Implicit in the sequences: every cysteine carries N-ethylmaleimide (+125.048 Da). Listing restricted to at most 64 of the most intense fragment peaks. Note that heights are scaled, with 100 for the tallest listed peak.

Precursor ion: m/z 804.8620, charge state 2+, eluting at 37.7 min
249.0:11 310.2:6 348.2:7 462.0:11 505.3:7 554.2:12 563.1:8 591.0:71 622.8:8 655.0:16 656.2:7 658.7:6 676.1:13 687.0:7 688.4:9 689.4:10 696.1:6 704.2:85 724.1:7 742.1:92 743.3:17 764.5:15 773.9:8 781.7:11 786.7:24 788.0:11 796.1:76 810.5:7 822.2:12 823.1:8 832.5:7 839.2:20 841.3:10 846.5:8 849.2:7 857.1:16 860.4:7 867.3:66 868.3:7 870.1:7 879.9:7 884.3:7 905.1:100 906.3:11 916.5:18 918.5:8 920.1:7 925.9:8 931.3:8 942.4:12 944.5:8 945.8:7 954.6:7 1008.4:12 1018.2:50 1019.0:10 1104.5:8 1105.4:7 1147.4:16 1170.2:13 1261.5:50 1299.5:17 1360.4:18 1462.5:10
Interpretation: [Gln->pyro-Glu]-QHVNELYSTDEYK
Probability correct: 0.99
Modified residues: cyclisation to pyroglutamate on the N-terminus; Elemental formula: C71H101N17O26; Error: -0.6 ppm; Bond coverage: 11 of 12; Residues whose order the peaks leave open: Q1-H2
Peaks accounted for:
249.0 11 b2+
310.2 6 y2+
348.2 7 b3+
462.0 11 b4+
505.3 7 unknown
554.2 12 y4+
563.1 8 a5+
591.0 71 b5+
622.8 8 unknown
655.0 16 y5+
656.2 7 y5+ 13C
658.7 6 unknown
676.1 13 unknown
687.0 7 b6-NH3+
688.4 9 unknown
689.4 10 unknown
696.1 6 unknown
704.2 85 b6+
724.1 7 y6-H2O+
742.1 92 y6+
743.3 17 y6+ 13C
764.5 15 unknown
773.9 8 unknown
781.7 11 unknown
786.7 24 unknown
788.0 11 unknown
796.1 76 precursor-H2O++
810.5 7 unknown
822.2 12 unknown
823.1 8 unknown
832.5 7 unknown
839.2 20 a7+
841.3 10 unknown
846.5 8 unknown
849.2 7 b7-H2O+
857.1 16 unknown
860.4 7 unknown
867.3 66 b7+
868.3 7 b7+ 13C
870.1 7 unknown
879.9 7 unknown
884.3 7 unknown
905.1 100 y7+
906.3 11 y7+ 13C
916.5 18 unknown
918.5 8 unknown
920.1 7 unknown
925.9 8 unknown
931.3 8 unknown
942.4 12 unknown
944.5 8 unknown
945.8 7 unknown
954.6 7 unknown
1008.4 12 unknown
1018.2 50 y8+
1019.0 10 y8+ 13C
1104.5 8 unknown
1105.4 7 unknown
1147.4 16 y9+
1170.2 13 b10+
1261.5 50 y10+
1299.5 17 b11+
1360.4 18 y11+
1462.5 10 b12+

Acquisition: Digestion: trypsin. Precursors were fragmented using CID; instrument: Orbitrap Fusion Lumos. Expect fragment mass errors of up to 0.5 m/z.